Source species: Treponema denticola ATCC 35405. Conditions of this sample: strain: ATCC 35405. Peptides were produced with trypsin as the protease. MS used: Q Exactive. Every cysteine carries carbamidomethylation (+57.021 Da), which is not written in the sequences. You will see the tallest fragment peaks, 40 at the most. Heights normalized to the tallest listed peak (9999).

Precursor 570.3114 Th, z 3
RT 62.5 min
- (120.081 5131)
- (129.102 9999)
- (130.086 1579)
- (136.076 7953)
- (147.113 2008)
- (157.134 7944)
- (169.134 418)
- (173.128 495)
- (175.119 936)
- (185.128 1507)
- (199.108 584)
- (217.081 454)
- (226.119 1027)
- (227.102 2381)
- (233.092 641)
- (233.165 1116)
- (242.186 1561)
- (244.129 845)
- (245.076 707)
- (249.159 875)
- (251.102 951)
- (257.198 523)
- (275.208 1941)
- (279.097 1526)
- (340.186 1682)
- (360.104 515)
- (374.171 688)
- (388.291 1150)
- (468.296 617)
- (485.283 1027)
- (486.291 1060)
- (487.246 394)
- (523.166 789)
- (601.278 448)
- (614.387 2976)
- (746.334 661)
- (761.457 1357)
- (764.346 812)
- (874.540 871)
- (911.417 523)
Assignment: ALYDEDKLFPELKK (confident, 99%)
Elemental formula: C80H125N17O24
Error: +2.4 ppm
Bonds covered: 7 of 13
From protein: Uncharacterized protein (TDE_2244, Q73KH4)
Protein's organism: Treponema denticola
Precursor neutral mass: 1707.912 Da
Order taken from the database: A1-L2, Y3-K7, P10-E11
Interpreted peaks:
- (120.081 5131) (immonium F)
- (129.102 9999) (y1-H2O)
- (130.086 1579) (y1-NH3)
- (136.076 7953) (immonium Y)
- (147.113 2008) (y1)
- (157.134 7944) (a2)
- (169.134 418) (?)
- (173.128 495) (?)
- (175.119 936) (?)
- (185.128 1507) (b2)
- (199.108 584) (int(PE-CO))
- (217.081 454) (int(DE-CO))
- (226.119 1027) (?)
- (227.102 2381) (int(PE))
- (233.092 641) (?)
- (233.165 1116) (?)
- (242.186 1561) (int(KL))
- (244.129 845) (int(DK))
- (245.076 707) (int(DE))
- (249.159 875) (?)
- (251.102 951) (int(YD-CO))
- (257.198 523) (y2-H2O)
- (275.208 1941) (y2)
- (279.097 1526) (int(YD))
- (340.186 1682) (int(PEL))
- (360.104 515) (int(DED))
- (374.171 688) (int(FPE))
- (388.291 1150) (y3)
- (468.296 617) (?)
- (485.283 1027) (?)
- (486.291 1060) (?)
- (487.246 394) (?)
- (523.166 789) (int(YDED))
- (601.278 448) (?)
- (614.387 2976) (y5)
- (746.334 661) (?)
- (761.457 1357) (y6)
- (764.346 812) (?)
- (874.540 871) (y7)
- (911.417 523) (?)